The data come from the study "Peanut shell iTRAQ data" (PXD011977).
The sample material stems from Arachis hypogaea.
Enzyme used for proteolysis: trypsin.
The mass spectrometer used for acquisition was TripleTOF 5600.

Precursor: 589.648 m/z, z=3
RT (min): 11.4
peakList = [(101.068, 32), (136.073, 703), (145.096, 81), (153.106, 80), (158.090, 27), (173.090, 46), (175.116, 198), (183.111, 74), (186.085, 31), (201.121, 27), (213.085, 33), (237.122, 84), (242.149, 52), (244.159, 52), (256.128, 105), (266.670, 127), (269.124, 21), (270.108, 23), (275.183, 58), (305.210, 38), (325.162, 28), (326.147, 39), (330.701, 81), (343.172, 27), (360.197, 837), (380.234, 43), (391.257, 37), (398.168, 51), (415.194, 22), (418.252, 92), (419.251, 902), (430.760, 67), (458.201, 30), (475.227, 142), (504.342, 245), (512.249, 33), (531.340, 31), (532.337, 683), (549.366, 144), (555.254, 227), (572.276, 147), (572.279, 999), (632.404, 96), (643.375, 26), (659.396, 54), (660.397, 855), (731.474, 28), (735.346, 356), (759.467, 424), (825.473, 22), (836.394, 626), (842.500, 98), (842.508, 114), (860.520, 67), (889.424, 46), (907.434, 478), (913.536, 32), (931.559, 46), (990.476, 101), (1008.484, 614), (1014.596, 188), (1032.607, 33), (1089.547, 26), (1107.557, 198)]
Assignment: [+304.2054]-NLQVTATYPDGQR
Confidence in the match: 0.99
Chemical formula: C69[13C]7H123N22[15N]O25 | Calculated monoisotopic mass: 1765.9266 Da | Matched intensity: 84% | Bonds covered: 11 of 12 | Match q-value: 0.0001 | Observed mass: 1765.922 Da | Order not shown by the fragments: G11-Q12
Ions assigned: y1 = 175.116 | y3 = 360.197 | y4 = 475.227 | y5 = 572.279 | y6 = 735.346 | y7 = 836.394 | y8 = 907.434 | y9 = 1008.484 | y10 = 1107.557 | b1 = 419.251 | b2 = 532.337 | b3 = 660.397 | b4 = 759.467 | b5 = 860.520 | b6 = 931.559 | b7 = 1032.607 | y1-NH3 = 158.090 | y3-NH3 = 343.172 | y4-NH3 = 458.201 | y5-NH3 = 555.254 | y8-H2O = 889.424 | y9-H2O = 990.476 | y10-H2O = 1089.547 | b3-NH3 = 643.375 | b5-H2O = 842.500 | b6-H2O = 913.536 | b7-H2O = 1014.596 | a1 = 391.257 | a2 = 504.342 | a3 = 632.404 | a4 = 731.474 | internal LQ = 242.149 | internal PDG = 270.108 | internal PDGQ = 398.168 | imm. Y = 136.073